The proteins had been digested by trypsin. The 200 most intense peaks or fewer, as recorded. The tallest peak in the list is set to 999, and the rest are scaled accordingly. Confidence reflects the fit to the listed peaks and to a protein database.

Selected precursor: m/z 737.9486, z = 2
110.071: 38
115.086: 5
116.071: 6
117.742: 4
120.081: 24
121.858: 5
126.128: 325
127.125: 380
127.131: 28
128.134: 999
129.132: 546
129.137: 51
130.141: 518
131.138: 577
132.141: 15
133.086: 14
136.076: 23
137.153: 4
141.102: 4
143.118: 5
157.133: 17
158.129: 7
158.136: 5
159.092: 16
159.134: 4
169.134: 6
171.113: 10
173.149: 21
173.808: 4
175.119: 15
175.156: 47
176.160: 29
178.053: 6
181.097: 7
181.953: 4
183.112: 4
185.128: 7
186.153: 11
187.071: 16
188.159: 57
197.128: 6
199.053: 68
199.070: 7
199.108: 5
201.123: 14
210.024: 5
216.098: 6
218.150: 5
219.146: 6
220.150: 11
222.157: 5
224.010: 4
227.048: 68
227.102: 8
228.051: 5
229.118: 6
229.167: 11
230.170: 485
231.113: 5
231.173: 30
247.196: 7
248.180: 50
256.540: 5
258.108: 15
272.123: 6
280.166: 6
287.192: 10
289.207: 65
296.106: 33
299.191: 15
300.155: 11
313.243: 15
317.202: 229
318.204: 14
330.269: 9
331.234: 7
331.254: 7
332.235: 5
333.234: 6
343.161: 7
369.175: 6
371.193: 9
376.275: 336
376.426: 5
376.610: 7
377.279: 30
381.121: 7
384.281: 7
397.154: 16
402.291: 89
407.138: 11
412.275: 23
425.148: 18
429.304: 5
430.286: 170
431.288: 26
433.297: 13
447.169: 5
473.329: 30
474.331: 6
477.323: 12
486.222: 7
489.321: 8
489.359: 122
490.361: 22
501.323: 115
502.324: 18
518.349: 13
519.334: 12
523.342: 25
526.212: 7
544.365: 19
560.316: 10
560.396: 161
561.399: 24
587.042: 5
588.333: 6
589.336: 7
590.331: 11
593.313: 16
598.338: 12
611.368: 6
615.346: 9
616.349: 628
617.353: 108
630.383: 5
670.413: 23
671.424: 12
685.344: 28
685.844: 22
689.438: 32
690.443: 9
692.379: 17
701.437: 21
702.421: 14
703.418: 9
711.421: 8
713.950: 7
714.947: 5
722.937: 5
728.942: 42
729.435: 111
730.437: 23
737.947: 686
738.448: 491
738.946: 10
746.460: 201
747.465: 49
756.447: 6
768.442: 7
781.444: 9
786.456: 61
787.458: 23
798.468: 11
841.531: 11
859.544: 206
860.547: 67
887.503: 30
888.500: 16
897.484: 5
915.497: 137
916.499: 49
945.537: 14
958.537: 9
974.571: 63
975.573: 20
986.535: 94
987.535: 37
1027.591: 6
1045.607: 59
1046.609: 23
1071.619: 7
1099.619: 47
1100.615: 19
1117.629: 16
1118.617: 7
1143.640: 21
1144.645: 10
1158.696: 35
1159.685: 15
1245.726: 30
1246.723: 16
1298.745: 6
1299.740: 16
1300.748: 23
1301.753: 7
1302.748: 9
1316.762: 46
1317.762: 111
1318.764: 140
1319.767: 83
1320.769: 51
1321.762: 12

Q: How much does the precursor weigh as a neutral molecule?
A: 1473.883 Da, i.e. (m/z − 1.00728) × 2.

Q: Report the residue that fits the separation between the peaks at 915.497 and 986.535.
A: The separation is 71.038, consistent with alanine (A) at residue mass 71.037.

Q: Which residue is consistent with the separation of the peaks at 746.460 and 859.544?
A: Here the gap is 113.084, a match for leucine or isoleucine (L/I) with its residue mass of 113.084.

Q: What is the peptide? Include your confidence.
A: [TMT6plex]-SLADIGEALK[TMT6plex] 99%

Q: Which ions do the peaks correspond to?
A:
m/z 126.128: reporter
m/z 127.125: reporter
m/z 127.131: reporter
m/z 128.134: reporter
m/z 129.132: reporter
m/z 129.137: reporter
m/z 130.141: reporter
m/z 131.138: reporter
m/z 132.141: reporter isotope
m/z 143.118: int IG-CO
m/z 157.133: int LA-CO
m/z 158.136: int LA-CO isotope
m/z 171.113: int IG
m/z 185.128: int LA
m/z 187.071: int AD
m/z 201.123: int DI-CO
m/z 229.118: int DI
m/z 230.170: tag ion
m/z 231.173: tag ion isotope
m/z 258.108: int GEA
m/z 289.207: a1
m/z 300.155: int LAD
m/z 317.202: b1
m/z 318.204: b1 isotope
m/z 371.193: int IGEA
m/z 376.275: y1
m/z 377.279: y1 isotope
m/z 402.291: a2
m/z 412.275: b2-H2O
m/z 430.286: b2
m/z 431.288: b2 isotope
m/z 473.329: a3
m/z 474.331: a3 isotope
m/z 489.359: y2
m/z 490.361: y2 isotope
m/z 501.323: b3
m/z 502.324: b3 isotope
m/z 560.396: y3
m/z 561.399: y3 isotope
m/z 598.338: b4-H2O
m/z 616.349: b4
m/z 617.353: b4 isotope
m/z 671.424: y4-H2O
m/z 689.438: y4
m/z 690.443: y4 isotope
m/z 701.437: a5
m/z 711.421: b5-H2O
m/z 728.942: precursor-H2O^2
m/z 729.435: b5
m/z 730.437: b5 isotope
m/z 737.947: precursor^2
m/z 738.448: precursor^2 isotope
m/z 738.946: precursor^2 2nd isotope
m/z 746.460: y5
m/z 747.465: y5 isotope
m/z 768.442: b6-H2O
m/z 786.456: b6
m/z 787.458: b6 isotope
m/z 841.531: y6-H2O
m/z 859.544: y6
m/z 860.547: y6 isotope
m/z 887.503: a7
m/z 888.500: a7 isotope
m/z 897.484: b7-H2O
m/z 915.497: b7
m/z 916.499: b7 isotope
m/z 958.537: a8
m/z 974.571: y7
m/z 975.573: y7 isotope
m/z 986.535: b8
m/z 987.535: b8 isotope
m/z 1027.591: y8-H2O
m/z 1045.607: y8
m/z 1046.609: y8 isotope
m/z 1071.619: a9
m/z 1099.619: b9
m/z 1100.615: b9 isotope
m/z 1158.696: y9

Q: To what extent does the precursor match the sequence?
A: A theoretical m/z of 737.9477 puts the error at +1.2 ppm.

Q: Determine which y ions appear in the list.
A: y1, y2, y3, y4, y5, y6, y7, y8 and y9.

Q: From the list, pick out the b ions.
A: b1, b2, b3, b4, b5, b6, b7, b8 and b9.